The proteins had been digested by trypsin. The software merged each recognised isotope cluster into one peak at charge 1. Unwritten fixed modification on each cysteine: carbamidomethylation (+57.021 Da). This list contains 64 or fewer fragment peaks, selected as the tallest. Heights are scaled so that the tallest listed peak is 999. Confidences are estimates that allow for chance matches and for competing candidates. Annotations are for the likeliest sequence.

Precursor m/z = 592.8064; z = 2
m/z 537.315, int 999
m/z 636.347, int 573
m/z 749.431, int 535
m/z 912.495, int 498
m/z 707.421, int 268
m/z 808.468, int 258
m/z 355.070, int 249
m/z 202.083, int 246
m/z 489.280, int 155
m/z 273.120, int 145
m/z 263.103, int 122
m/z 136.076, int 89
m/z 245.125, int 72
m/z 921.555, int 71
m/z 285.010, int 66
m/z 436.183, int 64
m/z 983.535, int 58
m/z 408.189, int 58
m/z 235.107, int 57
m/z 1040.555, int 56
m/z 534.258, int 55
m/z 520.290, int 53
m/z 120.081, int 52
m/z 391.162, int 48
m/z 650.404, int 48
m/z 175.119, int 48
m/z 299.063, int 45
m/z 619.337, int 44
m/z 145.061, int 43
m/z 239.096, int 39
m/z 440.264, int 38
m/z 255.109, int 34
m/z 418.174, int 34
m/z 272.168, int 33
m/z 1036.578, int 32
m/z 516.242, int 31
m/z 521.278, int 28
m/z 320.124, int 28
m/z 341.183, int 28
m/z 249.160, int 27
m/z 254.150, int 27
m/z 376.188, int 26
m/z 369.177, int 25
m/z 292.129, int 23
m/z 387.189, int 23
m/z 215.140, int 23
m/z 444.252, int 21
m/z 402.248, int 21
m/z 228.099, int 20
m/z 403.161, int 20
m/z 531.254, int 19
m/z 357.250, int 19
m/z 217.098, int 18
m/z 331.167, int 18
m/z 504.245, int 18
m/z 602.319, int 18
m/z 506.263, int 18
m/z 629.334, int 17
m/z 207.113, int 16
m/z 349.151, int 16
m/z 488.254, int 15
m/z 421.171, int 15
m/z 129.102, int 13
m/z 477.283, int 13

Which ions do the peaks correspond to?
y1 at 175.12, y3 at 402.25, y4 at 489.28, y5 at 636.35, y6 at 749.43, y7 at 912.50, y8 at 983.54, y9 at 1040.56, b2 at 145.06, b3 at 202.08, b4 at 273.12, b5 at 436.18, b4-18 at 255.11, b5-18 at 418.17, b6-18 at 531.25, a4 at 245.13, a5 at 408.19, int AY-28 at 207.11, int AY at 235.11, int GAY at 292.13, int FSN at 349.15, immonium F at 120.08, immonium Y at 136.08

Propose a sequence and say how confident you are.
SGGAYLFSNLR
Match confidence: almost certain

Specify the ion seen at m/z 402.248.
The peak at m/z 402.248 belongs to y3, i.e. the last 3 residues (NLR), charge 1+.

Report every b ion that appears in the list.
b2, b3, b4 and b5.

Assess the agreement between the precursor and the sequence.
-0.3 ppm, based on a calculated m/z of 592.8066.

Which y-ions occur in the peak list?
y1, y3, y4, y5, y6, y7, y8 and y9.